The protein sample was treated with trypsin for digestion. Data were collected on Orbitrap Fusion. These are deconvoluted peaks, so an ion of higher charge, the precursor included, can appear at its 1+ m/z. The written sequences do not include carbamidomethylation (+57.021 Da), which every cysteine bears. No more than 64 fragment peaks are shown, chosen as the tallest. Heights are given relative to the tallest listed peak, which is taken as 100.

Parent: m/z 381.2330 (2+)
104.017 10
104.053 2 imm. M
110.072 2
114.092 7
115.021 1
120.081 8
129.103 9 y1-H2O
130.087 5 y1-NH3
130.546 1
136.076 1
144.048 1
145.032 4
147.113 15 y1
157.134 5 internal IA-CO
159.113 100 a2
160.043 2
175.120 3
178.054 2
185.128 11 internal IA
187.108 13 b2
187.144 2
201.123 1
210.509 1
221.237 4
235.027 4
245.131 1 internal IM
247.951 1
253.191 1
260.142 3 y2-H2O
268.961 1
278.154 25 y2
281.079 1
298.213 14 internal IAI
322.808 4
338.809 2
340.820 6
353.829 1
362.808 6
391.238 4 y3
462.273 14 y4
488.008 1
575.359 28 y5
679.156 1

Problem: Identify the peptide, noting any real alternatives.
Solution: {"SVIAIMK": "very strong, 98%"}

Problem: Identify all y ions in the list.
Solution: y1, y2, y3, y4 and y5.

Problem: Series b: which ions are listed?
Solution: b2.

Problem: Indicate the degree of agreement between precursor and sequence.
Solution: The expected m/z is 381.2331, making the error -0.3 ppm.

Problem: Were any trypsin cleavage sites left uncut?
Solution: There are none.